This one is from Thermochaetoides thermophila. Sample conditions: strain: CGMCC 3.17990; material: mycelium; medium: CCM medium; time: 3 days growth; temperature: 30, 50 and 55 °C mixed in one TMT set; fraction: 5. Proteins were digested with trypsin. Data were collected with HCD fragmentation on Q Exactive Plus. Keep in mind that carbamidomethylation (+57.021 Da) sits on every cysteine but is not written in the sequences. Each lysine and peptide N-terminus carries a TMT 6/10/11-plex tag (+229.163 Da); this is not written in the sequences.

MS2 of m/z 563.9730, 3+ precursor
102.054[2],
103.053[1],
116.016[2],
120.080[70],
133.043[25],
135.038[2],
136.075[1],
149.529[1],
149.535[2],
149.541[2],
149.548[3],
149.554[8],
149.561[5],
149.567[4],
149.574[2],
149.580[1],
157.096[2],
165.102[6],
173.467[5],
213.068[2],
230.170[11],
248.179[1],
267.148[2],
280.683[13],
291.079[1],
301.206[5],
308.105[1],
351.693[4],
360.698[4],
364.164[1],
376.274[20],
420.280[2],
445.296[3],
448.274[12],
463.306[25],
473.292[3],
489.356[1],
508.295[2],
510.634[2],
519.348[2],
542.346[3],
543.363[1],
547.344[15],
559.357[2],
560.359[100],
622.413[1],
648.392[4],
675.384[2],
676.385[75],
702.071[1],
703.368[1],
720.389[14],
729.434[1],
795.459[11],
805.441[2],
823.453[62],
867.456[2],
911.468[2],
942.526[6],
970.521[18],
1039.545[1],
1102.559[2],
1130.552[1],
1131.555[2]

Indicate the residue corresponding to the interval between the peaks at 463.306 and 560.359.
A gap of 97.053 fits proline (P), residue mass 97.053.

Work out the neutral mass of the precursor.
The expression (m/z − 1.00728) × 3 evaluates to 1688.897 Da.

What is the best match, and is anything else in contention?
AFVEFFCPSK [99%]

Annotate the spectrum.
102.05 immonium E | 120.08 immonium F | 133.04 immonium C(cam) | 230.17 intact tag | 280.68 y_3^2+ | 301.21 b_1 | 308.11 int. FC | 351.69 y_4-H2O^2+ | 360.70 y_4^2+ | 376.27 y_1 | 420.28 a_2 | 445.30 y_2-H2O | 448.27 b_2 | 463.31 y_2 | 519.35 a_3 | 542.35 y_3-H2O | 547.34 b_3 | 560.36 y_3 | 648.39 a_4 | 676.39 b_4 | 703.37 y_4-NH3 | 720.39 y_4 | 795.46 a_5 | 805.44 b_5-H2O | 823.45 b_5 | 867.46 y_5 | 942.53 a_6 | 970.52 b_6 | 1102.56 a_7 | 1130.55 b_7 | 1131.56 b_7 M+1

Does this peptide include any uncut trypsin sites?
There are none.

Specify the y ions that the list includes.
y1, y2, y3, y4 and y5.